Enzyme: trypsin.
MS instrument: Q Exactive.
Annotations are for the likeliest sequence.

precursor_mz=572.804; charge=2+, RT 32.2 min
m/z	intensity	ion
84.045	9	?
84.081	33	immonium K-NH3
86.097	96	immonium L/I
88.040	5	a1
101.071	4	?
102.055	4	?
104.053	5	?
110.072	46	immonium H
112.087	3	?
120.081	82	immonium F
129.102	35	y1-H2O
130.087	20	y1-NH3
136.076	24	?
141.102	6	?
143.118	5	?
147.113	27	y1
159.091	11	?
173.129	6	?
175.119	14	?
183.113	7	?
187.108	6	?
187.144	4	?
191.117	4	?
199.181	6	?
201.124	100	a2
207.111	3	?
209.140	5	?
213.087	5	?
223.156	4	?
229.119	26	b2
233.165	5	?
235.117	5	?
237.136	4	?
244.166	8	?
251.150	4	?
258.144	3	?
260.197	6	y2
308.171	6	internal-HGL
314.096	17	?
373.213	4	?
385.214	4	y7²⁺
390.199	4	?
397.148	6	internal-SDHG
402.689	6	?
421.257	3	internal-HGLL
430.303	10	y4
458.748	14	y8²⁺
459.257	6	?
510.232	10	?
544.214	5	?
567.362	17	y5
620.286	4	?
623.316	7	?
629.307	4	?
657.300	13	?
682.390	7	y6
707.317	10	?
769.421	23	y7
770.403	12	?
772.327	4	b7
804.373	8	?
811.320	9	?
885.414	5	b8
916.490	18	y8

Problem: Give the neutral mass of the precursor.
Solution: Evaluating 2 × (m/z − 1.00728) gives 1143.593 Da.

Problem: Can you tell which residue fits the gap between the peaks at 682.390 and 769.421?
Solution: The difference is 87.031, which corresponds to serine (S), residue mass 87.032.

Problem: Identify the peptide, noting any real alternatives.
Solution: DLFSDHGLLK
Confidence in the match: 0.99
Runners-up: n/a

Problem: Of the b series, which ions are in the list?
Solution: b2, b7 and b8.

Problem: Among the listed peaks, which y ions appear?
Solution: y1, y2, y4, y5, y6, y7 and y8.